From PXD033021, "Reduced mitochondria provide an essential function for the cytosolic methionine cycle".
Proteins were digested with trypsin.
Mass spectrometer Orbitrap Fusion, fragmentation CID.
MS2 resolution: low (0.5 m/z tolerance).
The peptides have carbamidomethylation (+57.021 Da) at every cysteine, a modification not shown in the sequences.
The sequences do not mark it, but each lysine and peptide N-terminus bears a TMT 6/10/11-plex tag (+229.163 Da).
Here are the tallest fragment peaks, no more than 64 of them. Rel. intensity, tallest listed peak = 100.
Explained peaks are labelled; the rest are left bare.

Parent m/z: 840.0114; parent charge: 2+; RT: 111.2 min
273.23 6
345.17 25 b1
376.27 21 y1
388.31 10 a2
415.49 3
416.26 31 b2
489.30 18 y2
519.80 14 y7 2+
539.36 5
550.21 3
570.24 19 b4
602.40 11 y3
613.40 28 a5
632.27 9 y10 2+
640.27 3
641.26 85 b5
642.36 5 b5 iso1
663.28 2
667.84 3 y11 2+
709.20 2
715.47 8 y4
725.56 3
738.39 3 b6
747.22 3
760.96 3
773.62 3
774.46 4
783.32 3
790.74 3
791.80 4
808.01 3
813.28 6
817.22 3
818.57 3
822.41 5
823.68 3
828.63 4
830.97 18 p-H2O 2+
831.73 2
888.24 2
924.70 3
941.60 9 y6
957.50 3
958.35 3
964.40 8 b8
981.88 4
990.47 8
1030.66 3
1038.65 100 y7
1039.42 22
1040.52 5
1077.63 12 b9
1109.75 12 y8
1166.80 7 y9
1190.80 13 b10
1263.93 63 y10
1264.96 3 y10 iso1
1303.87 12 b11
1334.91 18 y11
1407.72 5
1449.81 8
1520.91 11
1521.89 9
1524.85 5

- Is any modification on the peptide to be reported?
  None.

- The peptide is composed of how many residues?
  Residues: 12.

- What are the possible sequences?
  DAPGAPPELILK [0.99]

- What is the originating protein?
  Battenin (PAPYR_4760, A0ABQ8ULC4), residues 542 to 553.